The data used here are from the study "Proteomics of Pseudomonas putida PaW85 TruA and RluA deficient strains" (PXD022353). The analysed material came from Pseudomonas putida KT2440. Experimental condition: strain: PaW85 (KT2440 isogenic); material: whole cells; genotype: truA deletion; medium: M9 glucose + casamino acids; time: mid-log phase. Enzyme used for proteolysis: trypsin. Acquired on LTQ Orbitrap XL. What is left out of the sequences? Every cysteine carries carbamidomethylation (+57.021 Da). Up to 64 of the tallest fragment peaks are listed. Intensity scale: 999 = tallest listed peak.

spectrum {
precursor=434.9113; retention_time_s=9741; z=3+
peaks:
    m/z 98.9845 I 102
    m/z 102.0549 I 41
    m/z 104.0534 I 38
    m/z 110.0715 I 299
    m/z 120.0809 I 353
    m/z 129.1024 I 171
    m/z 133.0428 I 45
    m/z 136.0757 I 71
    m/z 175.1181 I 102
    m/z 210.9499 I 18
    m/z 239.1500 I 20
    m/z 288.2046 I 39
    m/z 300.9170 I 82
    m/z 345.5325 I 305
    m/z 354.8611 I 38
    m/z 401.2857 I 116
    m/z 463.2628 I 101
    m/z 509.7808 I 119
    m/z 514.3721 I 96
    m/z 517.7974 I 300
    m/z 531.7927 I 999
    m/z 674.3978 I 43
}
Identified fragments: 133.04 -> imm C(cam); 175.12 -> y1; 288.20 -> y2; 401.29 -> y3; 514.37 -> y4; 674.40 -> y5
Possible identities:
1. QSAVTAACLLLR: very likely, 90%
Mods: only the fixed ones | Elemental formula: C55H99N17O17S | Monoisotopic mass: 1301.7126 Da | Error: -0.4 ppm | Matched intensity: 13% | Cleavages seen: 5 of 11 | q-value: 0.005